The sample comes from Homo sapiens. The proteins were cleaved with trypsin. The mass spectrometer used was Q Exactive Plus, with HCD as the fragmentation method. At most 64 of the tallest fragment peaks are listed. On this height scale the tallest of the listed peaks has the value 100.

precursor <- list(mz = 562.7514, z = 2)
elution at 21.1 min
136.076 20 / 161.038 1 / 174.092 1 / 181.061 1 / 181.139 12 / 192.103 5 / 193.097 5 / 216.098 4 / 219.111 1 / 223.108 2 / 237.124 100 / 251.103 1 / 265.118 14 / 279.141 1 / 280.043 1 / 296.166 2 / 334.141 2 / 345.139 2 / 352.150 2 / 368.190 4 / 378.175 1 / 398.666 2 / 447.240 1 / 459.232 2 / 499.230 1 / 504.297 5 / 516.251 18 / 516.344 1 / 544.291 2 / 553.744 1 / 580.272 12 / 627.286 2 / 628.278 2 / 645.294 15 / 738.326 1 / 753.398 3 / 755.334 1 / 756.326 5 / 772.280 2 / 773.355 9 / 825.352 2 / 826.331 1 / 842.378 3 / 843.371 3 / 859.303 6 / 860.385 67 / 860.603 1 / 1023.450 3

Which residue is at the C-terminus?
That is arginine (R).

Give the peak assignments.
{"y1+": 181.139, "y2+": 296.166, "y3+": 459.232, "y4+": 516.251, "y5+": 645.294, "y6+": 773.355, "y7+": 860.385, "y8+": 1023.450, "b2+": 265.118, "b3+": 352.150, "y2-NH3+": 279.141, "y4-NH3+": 499.230, "y5-H2O+": 627.286, "y6-NH3+": 756.326, "y6-H2O++": 378.175, "y7-H2O+": 842.378, "b3-H2O+": 334.141, "a2+": 237.124, "p-H2O++": 553.744, "internal SQ": 216.098, "internal YS-CO": 223.108, "internal YS": 251.103, "internal SQE": 345.139, "imm(Y)": 136.076}

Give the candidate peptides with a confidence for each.
#1 TYSQEGYDR[Label:13C(6)] (confidence 0.99)

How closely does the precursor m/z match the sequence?
m/z calculated: 562.7511. Resulting error: +0.4 ppm.

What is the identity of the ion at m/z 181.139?
For m/z 181.139, the assignment is y1+: the last residue (R), charge 1+.